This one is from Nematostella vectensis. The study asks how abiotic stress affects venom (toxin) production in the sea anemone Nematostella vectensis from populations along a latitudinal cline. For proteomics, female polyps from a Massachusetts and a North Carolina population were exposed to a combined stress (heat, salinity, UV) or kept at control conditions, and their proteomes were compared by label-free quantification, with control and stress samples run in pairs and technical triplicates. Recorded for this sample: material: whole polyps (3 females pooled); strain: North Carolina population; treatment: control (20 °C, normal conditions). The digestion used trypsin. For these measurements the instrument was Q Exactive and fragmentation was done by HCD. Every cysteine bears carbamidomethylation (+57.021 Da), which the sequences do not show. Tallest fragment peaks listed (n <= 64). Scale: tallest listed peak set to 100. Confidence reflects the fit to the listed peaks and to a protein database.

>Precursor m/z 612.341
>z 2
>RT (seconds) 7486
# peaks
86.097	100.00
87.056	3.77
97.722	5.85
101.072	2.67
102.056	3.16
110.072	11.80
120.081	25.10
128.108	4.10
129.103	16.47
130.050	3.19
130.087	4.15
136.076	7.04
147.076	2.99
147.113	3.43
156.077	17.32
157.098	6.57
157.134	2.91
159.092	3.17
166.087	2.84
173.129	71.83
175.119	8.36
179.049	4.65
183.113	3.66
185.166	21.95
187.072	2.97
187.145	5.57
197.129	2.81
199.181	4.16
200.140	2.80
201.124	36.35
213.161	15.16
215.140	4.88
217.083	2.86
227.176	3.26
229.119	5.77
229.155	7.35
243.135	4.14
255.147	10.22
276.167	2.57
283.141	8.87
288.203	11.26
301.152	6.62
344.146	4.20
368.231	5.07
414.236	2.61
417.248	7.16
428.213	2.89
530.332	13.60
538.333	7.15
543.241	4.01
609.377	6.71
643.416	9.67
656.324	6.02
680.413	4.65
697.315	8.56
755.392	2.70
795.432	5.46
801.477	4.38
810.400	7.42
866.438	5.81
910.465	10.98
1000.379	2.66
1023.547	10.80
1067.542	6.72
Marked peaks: 86.097 [Imm-L/I]; 173.129 [a2]; 201.124 [b2]; 185.166 [int IV-CO]; 156.077 [y1]; 213.161 [int IV]; 110.072 [Imm-H]; 910.465 [y9]; 1023.547 [y10]; 255.147 [y2]; 538.333 [y5]; 609.377 [y6]; 229.119 [int LD]; 795.432 [y8]; 368.231 [y3]; 680.413 [y7]; 344.146 [int LDD]; 199.181 [int IL-CO]; 183.113 [b2-H2O]; 227.176 [int IL]; 187.072 [int DA]
Candidate peptides: {"SILDDAAGLIVH": "very high"}
Modifications: none | Monoisotopic mass: 1222.6558 Da | Matched intensity: 59% | Bonds covered: 9 of 11 | Species: Nematostella vectensis | Specificity: one end was not made by the enzyme | Residues whose order the peaks leave open: S1-I2, G8-L9